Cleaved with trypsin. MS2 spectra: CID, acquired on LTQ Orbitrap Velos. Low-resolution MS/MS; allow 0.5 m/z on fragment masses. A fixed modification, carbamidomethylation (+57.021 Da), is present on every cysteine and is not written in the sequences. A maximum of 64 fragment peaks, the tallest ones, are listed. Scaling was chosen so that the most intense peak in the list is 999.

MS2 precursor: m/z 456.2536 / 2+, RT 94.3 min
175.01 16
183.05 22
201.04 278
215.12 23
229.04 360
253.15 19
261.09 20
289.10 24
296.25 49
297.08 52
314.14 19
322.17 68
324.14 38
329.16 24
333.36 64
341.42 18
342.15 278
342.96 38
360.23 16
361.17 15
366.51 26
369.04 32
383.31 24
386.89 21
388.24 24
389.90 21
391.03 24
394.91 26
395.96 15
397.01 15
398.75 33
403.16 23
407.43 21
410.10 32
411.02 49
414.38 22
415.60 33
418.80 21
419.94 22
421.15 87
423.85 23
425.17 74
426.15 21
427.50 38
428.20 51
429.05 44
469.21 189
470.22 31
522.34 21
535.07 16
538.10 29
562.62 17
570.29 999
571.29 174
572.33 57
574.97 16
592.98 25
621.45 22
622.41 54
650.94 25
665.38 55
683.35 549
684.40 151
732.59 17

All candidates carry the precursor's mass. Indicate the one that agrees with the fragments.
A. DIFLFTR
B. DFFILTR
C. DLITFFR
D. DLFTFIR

Answer: C
The matched b and y ions number 5 for A, 3 for B, 8 for C and 5 for D.

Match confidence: near certain
Peaks accounted for: 201.04 -> a2+ | 229.04 -> b2+ | 322.17 -> y2+ | 324.14 -> b3-H2O+ | 342.15 -> b3+ | 425.17 -> b4-H2O+ | 426.15 -> b4-H2O+ iso1 | 469.21 -> y3+ | 470.22 -> y3+ iso1 | 570.29 -> y4+ | 571.29 -> y4+ iso1 | 665.38 -> y5-H2O+ | 683.35 -> y5+ | 684.40 -> y5+ iso1